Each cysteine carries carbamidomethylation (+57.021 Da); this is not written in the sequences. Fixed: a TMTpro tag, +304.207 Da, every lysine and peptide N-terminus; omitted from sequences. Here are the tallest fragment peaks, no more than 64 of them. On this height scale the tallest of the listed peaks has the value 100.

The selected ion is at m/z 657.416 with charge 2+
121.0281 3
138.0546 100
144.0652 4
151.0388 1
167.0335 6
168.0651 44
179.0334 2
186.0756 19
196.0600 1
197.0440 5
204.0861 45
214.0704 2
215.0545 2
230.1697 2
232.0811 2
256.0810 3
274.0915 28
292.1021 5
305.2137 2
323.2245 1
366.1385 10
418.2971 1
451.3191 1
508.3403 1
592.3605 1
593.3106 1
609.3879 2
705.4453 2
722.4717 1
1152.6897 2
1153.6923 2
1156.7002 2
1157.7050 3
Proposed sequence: SSILTGK
How sure: probable, 85%
Also possible: other (unlikely, 15%)
Chemical formula: C46[13C]14H106N10[15N]4O17
Monoisotopic mass: 1312.8211 Da
Matched intensity: 3%
Bond coverage: 4 of 6
Labelled peaks:
121.0281 3 ?
138.0546 100 ?
144.0652 4 ?
151.0388 1 ?
167.0335 6 ?
168.0651 44 ?
179.0334 2 ?
186.0756 19 ?
196.0600 1 ?
197.0440 5 ?
204.0861 45 ?
214.0704 2 ?
215.0545 2 ?
230.1697 2 ?
232.0811 2 ?
256.0810 3 ?
274.0915 28 ?
292.1021 5 ?
305.2137 2 intact tag
323.2245 1 ?
366.1385 10 ?
418.2971 1 ?
451.3191 1 y1
508.3403 1 y2
592.3605 1 b3
593.3106 1 ?
609.3879 2 y3
705.4453 2 b4
722.4717 1 y4
1152.6897 2 ?
1153.6923 2 ?
1156.7002 2 ?
1157.7050 3 ?

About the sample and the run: The sample is from Homo sapiens. Digestion of the proteins employed trypsin. MS/MS on Orbitrap Exploris 480, fragmentation by HCD.